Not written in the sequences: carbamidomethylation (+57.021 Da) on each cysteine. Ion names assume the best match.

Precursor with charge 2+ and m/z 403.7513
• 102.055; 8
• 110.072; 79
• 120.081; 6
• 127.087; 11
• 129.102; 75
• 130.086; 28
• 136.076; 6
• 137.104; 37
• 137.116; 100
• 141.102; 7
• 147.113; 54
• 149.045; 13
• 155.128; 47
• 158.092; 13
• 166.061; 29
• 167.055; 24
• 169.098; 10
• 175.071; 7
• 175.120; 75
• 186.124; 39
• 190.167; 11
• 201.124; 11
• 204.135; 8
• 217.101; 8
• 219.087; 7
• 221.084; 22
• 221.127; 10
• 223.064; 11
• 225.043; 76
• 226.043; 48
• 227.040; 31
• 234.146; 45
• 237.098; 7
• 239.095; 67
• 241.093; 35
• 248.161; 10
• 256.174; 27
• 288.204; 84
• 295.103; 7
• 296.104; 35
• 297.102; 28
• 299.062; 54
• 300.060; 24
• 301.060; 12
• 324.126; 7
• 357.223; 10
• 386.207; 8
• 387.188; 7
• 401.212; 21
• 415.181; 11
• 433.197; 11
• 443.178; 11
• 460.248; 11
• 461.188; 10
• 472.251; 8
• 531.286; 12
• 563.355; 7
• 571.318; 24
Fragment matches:
y1-H2O 137.116
y1 155.128
y2 256.174
y3 357.223
y4 472.251
y5 571.318
ID: K(+8)VVDTTK(+8), very likely
Calculated mass: 805.4880 Da
Backbone bonds with an ion: 5 of 6
From protein: Treacle protein (TCOF1, Q13428)
Species: Homo sapiens
Order taken from the database: K1-V2

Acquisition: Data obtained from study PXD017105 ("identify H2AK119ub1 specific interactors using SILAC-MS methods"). The sample under study is from Homo sapiens. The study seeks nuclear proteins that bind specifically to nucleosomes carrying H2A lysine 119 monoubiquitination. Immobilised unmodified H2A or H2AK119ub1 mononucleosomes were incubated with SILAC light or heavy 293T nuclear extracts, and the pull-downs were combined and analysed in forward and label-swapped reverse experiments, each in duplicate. Conditions of this sample: strain: HEK293T; material: nuclear extract pull-down; extract: mononucleosome pull-down, in-gel digest; bait: H2AK119ub1 mononucleosome and unmodified H2A mononucleosome mixed. The digest was prepared with trypsin. Recorded with HCD fragmentation (instrument: Q Exactive).